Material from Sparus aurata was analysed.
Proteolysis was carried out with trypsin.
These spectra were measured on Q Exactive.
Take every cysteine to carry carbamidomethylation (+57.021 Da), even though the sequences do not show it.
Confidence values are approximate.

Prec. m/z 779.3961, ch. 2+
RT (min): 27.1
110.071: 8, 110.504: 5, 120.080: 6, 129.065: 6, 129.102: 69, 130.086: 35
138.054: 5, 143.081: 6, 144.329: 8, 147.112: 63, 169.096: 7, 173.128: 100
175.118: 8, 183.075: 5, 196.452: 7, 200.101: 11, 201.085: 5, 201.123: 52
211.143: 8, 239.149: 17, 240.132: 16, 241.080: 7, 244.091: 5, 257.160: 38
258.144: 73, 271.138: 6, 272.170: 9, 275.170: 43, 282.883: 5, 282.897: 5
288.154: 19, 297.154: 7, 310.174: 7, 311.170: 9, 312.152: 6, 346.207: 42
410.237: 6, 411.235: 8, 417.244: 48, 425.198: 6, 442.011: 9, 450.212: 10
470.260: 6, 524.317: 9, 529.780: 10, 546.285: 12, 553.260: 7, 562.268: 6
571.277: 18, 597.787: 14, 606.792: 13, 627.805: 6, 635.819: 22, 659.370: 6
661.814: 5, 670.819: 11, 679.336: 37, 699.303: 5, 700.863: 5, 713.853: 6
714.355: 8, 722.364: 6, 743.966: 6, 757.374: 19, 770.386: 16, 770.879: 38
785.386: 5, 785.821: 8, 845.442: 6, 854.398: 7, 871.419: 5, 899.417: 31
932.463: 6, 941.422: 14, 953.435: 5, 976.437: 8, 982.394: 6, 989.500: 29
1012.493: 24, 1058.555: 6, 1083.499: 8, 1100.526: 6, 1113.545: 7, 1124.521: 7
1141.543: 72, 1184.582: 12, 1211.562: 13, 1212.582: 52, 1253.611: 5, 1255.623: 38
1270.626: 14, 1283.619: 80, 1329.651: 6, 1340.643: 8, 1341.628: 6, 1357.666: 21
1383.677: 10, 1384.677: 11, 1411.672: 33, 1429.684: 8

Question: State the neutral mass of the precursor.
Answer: 1556.778 Da, the result of (m/z minus 1.00728) times 2.

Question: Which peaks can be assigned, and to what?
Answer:
m/z 147.112: y1
m/z 275.170: y2
m/z 346.207: y3
m/z 417.244: y4
m/z 546.285: y5
m/z 659.370: y6
m/z 1058.555: y9
m/z 529.780: y9²⁺
m/z 1270.626: y11
m/z 635.819: y11²⁺
m/z 1357.666: y12
m/z 679.336: y12²⁺
m/z 201.123: b2
m/z 288.154: b3
m/z 899.417: b8
m/z 450.212: b8²⁺
m/z 1012.493: b9
m/z 1141.543: b10
m/z 571.277: b10²⁺
m/z 1212.582: b11
m/z 606.792: b11²⁺
m/z 1283.619: b12
m/z 1411.672: b13
m/z 129.102: y1-H2O
m/z 130.086: y1-NH3
m/z 257.160: y2-H2O
m/z 258.144: y2-NH3
m/z 1253.611: y11-NH3
m/z 1340.643: y12-NH3
m/z 670.819: y12-NH3²⁺
m/z 1124.521: b10-NH3
m/z 562.268: b10-H2O²⁺
m/z 597.787: b11-H2O²⁺
m/z 173.128: a2
m/z 871.419: a8
m/z 1113.545: a10
m/z 1184.582: a11
m/z 1255.623: a12
m/z 1383.677: a13
m/z 770.879: precursor-NH3²⁺
m/z 143.081: AA internal
m/z 183.075: EA-H2O internal
m/z 200.101: AQ internal
m/z 201.085: EA internal
m/z 244.091: NE internal
m/z 271.138: AAQ internal
m/z 1384.677: a13 13C

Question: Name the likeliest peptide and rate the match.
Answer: TVSPDRNELEAAQK - almost certain

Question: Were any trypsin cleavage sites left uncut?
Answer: Number missed: 1, directly after R6.

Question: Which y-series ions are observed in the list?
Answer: y1, y2, y3, y4, y5, y6, y9, y11 and y12.

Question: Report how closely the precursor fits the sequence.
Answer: Taking 779.3970 as the calculated m/z, the error equals -1.2 ppm.

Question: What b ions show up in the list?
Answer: b2, b3, b8, b9, b10, b11, b12 and b13.